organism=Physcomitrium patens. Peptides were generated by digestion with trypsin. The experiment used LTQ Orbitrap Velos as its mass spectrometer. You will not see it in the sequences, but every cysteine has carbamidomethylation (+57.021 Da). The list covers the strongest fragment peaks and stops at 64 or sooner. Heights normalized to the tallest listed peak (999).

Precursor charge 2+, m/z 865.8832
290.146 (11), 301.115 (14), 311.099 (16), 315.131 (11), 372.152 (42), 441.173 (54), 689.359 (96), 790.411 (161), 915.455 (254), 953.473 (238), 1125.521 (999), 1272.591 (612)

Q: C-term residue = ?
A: R, that is, arginine.

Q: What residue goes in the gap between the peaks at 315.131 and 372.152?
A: The two peaks differ by 57.021; this matches glycine (G), residue mass 57.021.

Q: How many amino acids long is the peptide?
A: 16 residues in total.

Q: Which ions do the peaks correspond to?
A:
  290.146 y2
  315.131 b3
  372.152 b4
  441.173 b5-18
  689.359 y6
  790.411 y7
  953.473 y8
  1125.521 y10
  1272.591 y11

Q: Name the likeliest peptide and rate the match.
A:
#1 [Acetyl]-ASNGSFGDYTATNLDR | 0.99